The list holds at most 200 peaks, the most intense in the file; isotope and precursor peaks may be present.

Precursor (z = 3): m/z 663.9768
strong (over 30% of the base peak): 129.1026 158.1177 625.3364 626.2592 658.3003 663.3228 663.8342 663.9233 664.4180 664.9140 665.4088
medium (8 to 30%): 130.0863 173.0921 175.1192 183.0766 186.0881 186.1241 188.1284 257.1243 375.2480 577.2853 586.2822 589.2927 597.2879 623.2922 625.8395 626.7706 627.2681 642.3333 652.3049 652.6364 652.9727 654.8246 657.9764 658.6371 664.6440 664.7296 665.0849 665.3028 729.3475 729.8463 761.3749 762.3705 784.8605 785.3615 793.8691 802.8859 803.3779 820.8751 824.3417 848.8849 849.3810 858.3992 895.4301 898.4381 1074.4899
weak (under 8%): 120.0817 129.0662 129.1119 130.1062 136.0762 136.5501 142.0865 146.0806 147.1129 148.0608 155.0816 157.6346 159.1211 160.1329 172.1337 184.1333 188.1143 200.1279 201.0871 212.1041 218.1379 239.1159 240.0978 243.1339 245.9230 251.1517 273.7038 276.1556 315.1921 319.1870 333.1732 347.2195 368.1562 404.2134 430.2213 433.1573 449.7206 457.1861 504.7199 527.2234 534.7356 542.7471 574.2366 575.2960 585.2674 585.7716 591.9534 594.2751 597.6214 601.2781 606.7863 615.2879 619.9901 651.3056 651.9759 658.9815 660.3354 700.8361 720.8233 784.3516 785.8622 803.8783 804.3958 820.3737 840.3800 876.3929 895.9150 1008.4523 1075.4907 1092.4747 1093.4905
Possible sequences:
  EAGQFGHDIHHTAGQAGKE (0.99)
Modifications: none
Chemical formula: C84H124N28O29
Monoisotopic mass: 1988.9089 Da
Precursor error: -0.2 ppm
Backbone bonds with an ion: 12 of 18
Protein match: Suprabasin (SBSN, Q6UWP8)
Organism: Homo sapiens
Measured neutral mass: 1988.909 Da
Assignments: imm(F) at 120.0817, y1 at 148.0608, a2 at 173.0921, b2-H2O at 183.0766, b2 at 201.0871, b3-H2O at 240.0978, int(AGQ) at 257.1243, y2 at 276.1556, y3 at 333.1732, b4-H2O at 368.1562, y4 at 404.2134, y9++ at 449.7206, int(FGHD) at 457.1861, y6 at 589.2927, y17+++ at 597.2879, y17+++ M+1 at 597.6214, b11++ at 615.2879, y12-H2O++ at 623.2922, y7-H2O at 642.3333, precursor-H2O+++ at 657.9764, precursor-NH3+++ at 658.3003, precursor-NH3+++ M+1 at 658.6371, y7 at 660.3354, y13++ at 700.8361, b14-H2O++ at 720.8233, y14++ at 729.3475, y14++ M+1 at 729.8463, y8 at 761.3749, b15-H2O++ at 784.8605, b15-H2O++ M+1 at 785.3615, b15-H2O++ M+2 at 785.8622, b15++ at 793.8691, y15++ at 802.8859, b16-H2O++ at 820.3737, b16-NH3++ at 820.8751, b8-H2O at 824.3417, b17-H2O++ at 848.8849, b17-H2O++ M+1 at 849.3810, y16-NH3++ at 858.3992, y17++ at 895.4301, y9 at 898.4381, b10-H2O at 1074.4899, b10-H2O M+1 at 1075.4907, b10 at 1092.4747

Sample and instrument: Sample organism: Homo sapiens. Sample details: run type: fraction series; strain: HEK293; material: cells; dose: 250 µg peptide; fraction: 05. How were the ions fragmented? By HCD.